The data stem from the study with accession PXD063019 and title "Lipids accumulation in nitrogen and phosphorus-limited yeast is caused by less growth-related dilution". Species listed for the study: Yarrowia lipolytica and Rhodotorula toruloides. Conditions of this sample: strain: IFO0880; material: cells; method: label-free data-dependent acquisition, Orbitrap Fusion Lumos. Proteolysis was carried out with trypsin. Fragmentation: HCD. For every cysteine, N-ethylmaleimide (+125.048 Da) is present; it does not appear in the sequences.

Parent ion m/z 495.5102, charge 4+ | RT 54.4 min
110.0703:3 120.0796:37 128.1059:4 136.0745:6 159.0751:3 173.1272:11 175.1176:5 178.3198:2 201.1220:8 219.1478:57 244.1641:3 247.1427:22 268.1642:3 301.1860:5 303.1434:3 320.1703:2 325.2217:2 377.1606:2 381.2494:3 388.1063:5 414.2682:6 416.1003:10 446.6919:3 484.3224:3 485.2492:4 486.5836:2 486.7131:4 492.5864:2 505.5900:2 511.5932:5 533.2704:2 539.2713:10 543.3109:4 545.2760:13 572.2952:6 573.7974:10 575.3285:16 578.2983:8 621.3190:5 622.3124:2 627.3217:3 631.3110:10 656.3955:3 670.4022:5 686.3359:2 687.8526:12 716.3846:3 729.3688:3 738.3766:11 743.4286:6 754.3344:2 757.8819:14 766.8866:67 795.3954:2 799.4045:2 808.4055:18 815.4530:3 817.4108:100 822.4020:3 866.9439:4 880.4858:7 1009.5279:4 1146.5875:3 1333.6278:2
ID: VFVTGTLDHEHSIELGPK, confident, 99%
Modified residues: none; Monoisotopic mass: 1978.0160 Da; Mass error: -2.2 ppm; Matched intensity: 79%; Bonds covered: 16 of 17; Stretches of unproven order: P17-K18
Ions assigned:
| m/z | ion |
|---|---|
| 244.1641 | y2 |
| 301.1860 | y3 |
| 414.2682 | y4 |
| 543.3109 | y5 |
| 656.3955 | y6 |
| 743.4286 | y7 |
| 880.4858 | y8 |
| 1009.5279 | y9 |
| 1146.5875 | y10 |
| 573.7974 | y10^2 |
| 631.3110 | y11^2 |
| 687.8526 | y12^2 |
| 738.3766 | y13^2 |
| 492.5864 | y13^3 |
| 766.8866 | y14^2 |
| 511.5932 | y14^3 |
| 817.4108 | y15^2 |
| 545.2760 | y15^3 |
| 866.9439 | y16^2 |
| 578.2983 | y16^3 |
| 627.3217 | y17^3 |
| 247.1427 | b2 |
| 729.3688 | y13-H2O^2 |
| 757.8819 | y14-H2O^2 |
| 808.4055 | y15-H2O^2 |
| 219.1478 | a2 |
| 159.0751 | int. TG |
| 173.1272 | int. VT-CO |
| 201.1220 | int. VT |
| 268.1642 | int. LGP |
| 110.0703 | Imm-H |
| 120.0796 | Imm-F |